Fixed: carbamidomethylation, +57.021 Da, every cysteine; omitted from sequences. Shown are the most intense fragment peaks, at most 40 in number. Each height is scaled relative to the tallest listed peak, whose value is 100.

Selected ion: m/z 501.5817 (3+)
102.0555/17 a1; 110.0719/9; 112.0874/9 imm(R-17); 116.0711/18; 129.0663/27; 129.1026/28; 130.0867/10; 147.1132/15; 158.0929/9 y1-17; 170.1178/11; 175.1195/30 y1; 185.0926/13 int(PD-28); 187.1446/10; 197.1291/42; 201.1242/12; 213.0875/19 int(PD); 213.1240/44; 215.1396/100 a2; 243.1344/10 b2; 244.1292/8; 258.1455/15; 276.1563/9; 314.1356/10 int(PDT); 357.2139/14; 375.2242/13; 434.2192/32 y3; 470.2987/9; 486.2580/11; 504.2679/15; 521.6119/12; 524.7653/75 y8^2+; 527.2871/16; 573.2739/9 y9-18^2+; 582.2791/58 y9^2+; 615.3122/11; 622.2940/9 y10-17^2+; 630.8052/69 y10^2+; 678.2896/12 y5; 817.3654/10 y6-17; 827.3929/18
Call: EIPDTLREDQMR
Confidence: 99%
Runners-up: none
Molecular formula: C61H103N19O23S
Theoretical neutral mass: 1501.7195 Da
Error: +2.5 ppm
Intensity explained: 57%
From protein: N-myc-interactor (NMI, Q13287)
Species: Homo sapiens
Measured neutral mass: 1501.723 Da
Order taken from the database: E1-I2, T5-R7, E8-D9, Q10-M11

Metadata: The sample under study is from Homo sapiens. HLA-DQ was affinity purified with anti-DQ antibody SPV-L3, and peptides were acid eluted and desalted on C18 tips. Analysis used nano-LC on a PepMap C18 15 cm column with a 45 min gradient, Q Exactive data-dependent MS/MS, and MaxQuant label-free quantification. The technique used to fragment the peptides was HCD.